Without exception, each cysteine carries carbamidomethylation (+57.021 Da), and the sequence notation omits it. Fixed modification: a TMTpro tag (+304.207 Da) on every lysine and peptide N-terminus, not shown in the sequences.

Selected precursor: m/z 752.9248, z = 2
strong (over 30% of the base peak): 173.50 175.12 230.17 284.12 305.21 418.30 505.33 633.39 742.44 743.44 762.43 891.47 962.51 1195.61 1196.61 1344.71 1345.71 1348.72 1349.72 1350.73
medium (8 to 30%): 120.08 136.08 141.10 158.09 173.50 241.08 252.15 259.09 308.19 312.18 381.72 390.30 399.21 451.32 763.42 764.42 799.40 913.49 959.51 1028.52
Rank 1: LETDILFGHR, 0.90
PTMs: only the fixed ones; Monoisotopic mass: 1503.8370 Da; Precursor mass error: -1.3 ppm; Intensity explained: 26%; Cleavages seen: 4 of 9; Protein match: Chronophin (Pdxp, Q8VD52); Position in protein: 236-245
Identified fragments:
- y1+, 175.12
- b1+, 418.30
- y6+, 742.44
- intact tag, 305.21
- b4+, 763.42
- a1+, 390.30
- Imm-F, 120.08
- y2+, 312.18
- y1-NH3+, 158.09
Apparently also in the isolation window: LSQEEAVPADLSALESHR [z=3] - y3+ 399.21, b2+ 505.33, b3+ 633.39, b4+ 762.43, y7+ 799.40, b5+ 891.47, b6+ 962.51, y11+ 1195.61

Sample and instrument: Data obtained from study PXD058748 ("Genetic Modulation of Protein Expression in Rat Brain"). The specimen is from Rattus norvegicus. Experimental condition: material: whole brain. Digestion protease: trypsin. The mass spectrometer used was Orbitrap Fusion, with HCD as the fragmentation method.